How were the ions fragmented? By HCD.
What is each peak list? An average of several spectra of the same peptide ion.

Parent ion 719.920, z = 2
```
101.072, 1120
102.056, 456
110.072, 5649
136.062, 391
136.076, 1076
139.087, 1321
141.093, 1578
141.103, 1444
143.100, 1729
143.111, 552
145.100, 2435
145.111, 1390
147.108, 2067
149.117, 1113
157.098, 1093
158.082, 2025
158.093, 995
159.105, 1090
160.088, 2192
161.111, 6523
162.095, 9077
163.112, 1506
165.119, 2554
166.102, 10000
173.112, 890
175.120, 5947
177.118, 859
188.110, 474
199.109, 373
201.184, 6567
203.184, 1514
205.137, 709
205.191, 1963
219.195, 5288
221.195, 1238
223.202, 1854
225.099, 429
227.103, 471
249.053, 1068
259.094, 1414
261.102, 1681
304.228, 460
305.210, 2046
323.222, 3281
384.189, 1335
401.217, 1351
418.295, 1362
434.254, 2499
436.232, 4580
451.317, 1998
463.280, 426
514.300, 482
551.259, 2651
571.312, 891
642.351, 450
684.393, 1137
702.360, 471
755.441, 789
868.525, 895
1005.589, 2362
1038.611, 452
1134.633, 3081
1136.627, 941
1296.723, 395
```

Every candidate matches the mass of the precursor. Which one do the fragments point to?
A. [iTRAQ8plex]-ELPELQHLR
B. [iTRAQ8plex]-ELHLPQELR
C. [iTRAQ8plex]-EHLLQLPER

C - [iTRAQ8plex]-EHLLQLPER. Matching the b and y ions to the spectrum gives 3 for A, 6 for B and 12 for C.

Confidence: 99%
Ions assigned: 101.07 [immonium Q] | 102.06 [immonium E] | 110.07 [immonium H] | 158.09 [y1-NH3] | 175.12 [y1] | 305.21 [tag ion] | 384.19 [y3-NH3] | 401.22 [y3] | 434.25 [b1] | 463.28 [b5(2+)] | 514.30 [y4] | 571.31 [b2] | 642.35 [y5] | 684.39 [b3] | 755.44 [y6] | 868.53 [y7] | 1005.59 [y8] | 1038.61 [b6]